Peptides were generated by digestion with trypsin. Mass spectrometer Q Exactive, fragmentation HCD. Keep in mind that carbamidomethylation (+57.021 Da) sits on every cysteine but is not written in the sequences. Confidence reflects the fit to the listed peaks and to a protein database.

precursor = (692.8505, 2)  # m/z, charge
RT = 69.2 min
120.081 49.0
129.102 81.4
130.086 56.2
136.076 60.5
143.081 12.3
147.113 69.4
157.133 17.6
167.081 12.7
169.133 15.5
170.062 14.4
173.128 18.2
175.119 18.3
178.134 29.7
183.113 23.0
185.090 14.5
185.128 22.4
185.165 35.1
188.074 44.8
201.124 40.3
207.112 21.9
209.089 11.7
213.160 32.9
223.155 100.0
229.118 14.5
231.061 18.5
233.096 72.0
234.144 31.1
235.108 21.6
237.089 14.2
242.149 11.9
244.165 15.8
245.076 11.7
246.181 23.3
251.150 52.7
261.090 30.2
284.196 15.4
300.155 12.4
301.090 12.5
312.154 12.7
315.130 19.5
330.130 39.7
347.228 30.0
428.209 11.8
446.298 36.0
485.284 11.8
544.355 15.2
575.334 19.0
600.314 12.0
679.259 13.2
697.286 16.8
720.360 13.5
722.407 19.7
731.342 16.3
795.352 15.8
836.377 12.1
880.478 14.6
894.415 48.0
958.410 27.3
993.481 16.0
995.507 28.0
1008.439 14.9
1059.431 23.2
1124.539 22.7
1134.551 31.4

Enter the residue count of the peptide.
Its length is 12 residues.

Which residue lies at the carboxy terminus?
Lysine, symbol K.

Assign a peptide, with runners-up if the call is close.
HISDEDIESLVK
Conf.: confident
Could also be: none in contention

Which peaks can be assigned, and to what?
y_1 = 147.11, y_2 = 246.18, y_4 = 446.30, y_5 = 575.33, y_10 = 1134.55, b_2 = 251.15, b_6 = 697.29, y_1-H2O = 129.10, y_1-NH3 = 130.09, a_2 = 223.16

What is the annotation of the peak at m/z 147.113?
The annotation at m/z 147.113 is y_1, which stands for the last residue (K), charge 1+.

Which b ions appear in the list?
b2 and b6.

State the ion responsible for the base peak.
m/z 223.155, ion a_2, the first 2 residues (HI), charge 1+, minus CO.